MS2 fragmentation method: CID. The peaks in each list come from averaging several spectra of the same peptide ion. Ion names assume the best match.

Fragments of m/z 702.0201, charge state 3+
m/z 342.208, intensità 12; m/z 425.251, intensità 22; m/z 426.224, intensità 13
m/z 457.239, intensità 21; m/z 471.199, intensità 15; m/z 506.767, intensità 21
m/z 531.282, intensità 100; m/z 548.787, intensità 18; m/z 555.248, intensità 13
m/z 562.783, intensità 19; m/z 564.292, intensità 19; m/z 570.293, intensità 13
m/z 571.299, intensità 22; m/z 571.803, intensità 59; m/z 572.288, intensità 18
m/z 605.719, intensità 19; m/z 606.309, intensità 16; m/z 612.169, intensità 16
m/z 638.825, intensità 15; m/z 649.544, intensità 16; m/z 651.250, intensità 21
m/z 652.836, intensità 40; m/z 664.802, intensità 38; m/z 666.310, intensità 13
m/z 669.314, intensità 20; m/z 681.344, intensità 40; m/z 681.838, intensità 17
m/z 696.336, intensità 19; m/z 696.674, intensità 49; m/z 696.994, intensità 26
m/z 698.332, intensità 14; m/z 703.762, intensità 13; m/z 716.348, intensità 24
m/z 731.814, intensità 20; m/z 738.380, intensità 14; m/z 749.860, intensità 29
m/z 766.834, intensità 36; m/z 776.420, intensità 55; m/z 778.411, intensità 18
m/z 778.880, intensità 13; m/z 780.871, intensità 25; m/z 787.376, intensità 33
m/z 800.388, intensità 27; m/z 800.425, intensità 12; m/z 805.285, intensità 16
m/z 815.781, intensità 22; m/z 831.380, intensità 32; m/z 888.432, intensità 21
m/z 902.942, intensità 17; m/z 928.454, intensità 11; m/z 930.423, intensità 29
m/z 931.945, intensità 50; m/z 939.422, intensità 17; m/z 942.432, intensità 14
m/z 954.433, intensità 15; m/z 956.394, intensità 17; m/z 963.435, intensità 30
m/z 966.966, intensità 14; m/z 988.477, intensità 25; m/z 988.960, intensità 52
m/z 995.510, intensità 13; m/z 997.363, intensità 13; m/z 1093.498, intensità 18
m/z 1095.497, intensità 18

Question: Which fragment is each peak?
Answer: 531.282 = y5 | 800.388 = y8 | 963.435 = y9 | 664.802 = y12^2+ | 749.860 = y14^2+ | 831.380 = y15^2+ | 988.477 = y18^2+ | 606.309 = b5 | 776.420 = b7 | 457.239 = b8^2+ | 506.767 = b9^2+ | 571.299 = b10^2+ | 652.836 = b11^2+ | 681.344 = b12^2+ | 787.376 = b14^2+ | 425.251 = b4-18 | 426.224 = b4-17 | 995.510 = b9-17 | 562.783 = b10-17^2+ | 778.880 = b14-17^2+ | 696.336 = precursor-17^3+ | 681.838 = b12^2+ iso1

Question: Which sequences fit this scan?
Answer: KNSIYAVHVEYGPDPASTR (99%)

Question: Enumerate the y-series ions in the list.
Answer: y5, y8, y9, y12, y14, y15 and y18.

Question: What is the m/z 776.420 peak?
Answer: m/z 776.420 is labelled b7, which refers to the first 7 residues (KNSIYAV), charge 1+.

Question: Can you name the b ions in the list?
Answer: b5, b7, b8, b9, b10, b11, b12 and b14.